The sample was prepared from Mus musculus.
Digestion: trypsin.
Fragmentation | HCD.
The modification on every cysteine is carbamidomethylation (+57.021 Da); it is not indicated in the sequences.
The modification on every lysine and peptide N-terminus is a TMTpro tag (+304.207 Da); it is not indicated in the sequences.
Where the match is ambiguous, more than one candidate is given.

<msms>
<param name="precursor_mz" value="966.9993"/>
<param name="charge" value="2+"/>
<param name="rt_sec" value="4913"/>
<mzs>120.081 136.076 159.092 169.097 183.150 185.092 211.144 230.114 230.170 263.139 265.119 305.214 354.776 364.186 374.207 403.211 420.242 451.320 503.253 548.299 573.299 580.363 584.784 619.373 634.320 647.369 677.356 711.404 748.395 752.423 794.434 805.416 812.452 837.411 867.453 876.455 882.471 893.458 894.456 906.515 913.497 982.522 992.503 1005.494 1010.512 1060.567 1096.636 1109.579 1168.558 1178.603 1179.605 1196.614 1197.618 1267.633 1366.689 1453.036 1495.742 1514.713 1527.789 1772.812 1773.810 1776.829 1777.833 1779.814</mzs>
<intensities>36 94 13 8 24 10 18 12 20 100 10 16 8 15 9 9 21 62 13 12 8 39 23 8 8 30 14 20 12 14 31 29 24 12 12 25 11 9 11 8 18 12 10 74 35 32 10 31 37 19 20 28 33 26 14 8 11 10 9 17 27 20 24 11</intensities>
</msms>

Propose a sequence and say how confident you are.
DQVFSEVSPLYTPF - secure

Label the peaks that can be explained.
immonium F 120.081, immonium Y 136.076, y2 263.139, whole tag 305.214, y3 364.186, PLY internal 374.207, b1 420.242, b2 548.299, a3 619.373, b3 647.369, b4 794.434, a6 982.522, b6-H2O 992.503, b6 1010.512, b7 1109.579, b8-H2O 1178.603, b8-H2O M+1 1179.605, b8 1196.614, b8 M+1 1197.618, y13-H2O 1495.742

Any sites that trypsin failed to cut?
Zero missed sites.